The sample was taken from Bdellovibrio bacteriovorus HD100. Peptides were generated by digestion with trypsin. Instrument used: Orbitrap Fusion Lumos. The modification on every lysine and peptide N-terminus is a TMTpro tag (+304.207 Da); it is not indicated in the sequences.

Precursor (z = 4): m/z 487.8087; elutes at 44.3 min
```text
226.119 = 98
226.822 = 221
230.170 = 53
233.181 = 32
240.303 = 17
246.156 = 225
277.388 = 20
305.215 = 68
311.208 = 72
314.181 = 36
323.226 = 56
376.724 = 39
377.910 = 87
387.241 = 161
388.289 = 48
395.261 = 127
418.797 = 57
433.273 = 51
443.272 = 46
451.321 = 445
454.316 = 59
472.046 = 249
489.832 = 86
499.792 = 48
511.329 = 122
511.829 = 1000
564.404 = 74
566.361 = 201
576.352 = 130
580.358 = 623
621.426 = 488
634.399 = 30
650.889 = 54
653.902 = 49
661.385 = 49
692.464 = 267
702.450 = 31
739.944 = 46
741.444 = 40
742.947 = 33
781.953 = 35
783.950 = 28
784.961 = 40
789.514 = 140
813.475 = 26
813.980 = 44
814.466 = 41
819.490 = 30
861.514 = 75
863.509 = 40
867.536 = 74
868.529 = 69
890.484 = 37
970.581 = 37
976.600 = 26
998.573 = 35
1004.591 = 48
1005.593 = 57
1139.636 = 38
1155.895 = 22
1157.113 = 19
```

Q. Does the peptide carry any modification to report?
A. None.

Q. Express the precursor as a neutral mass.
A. With 1.00728 as the proton mass, (m/z − 1.00728) × 4 = 1947.206 Da.

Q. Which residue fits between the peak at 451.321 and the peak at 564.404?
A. The distance between the peaks is 113.083, which fits the residue mass of leucine or isoleucine (L/I), 113.084.

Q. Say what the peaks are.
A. y(1) +K 451.321, y(2) +I 564.404, y(3) +G 621.426, y(4) +A 692.464, y(5) +P 789.514, y(5) 2+ 395.261, b(2) 2+ +VK 418.797, b(3) 2+ +A 454.316, b(4) 2+ +D 511.829, b(5) 2+ +H 580.358, b(5) 3+ 387.241, b(7) 3+ +PA 443.272, internal PAG 226.119, whole tag 305.215

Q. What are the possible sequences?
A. {"VKADHPAGIK": "99%"}

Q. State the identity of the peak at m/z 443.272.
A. m/z 443.272 is labelled b(7) 3+, which refers to the first 7 residues (VKADHPA), charge 3+.

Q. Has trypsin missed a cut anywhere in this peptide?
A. Yes; the enzyme missed 1, after K2.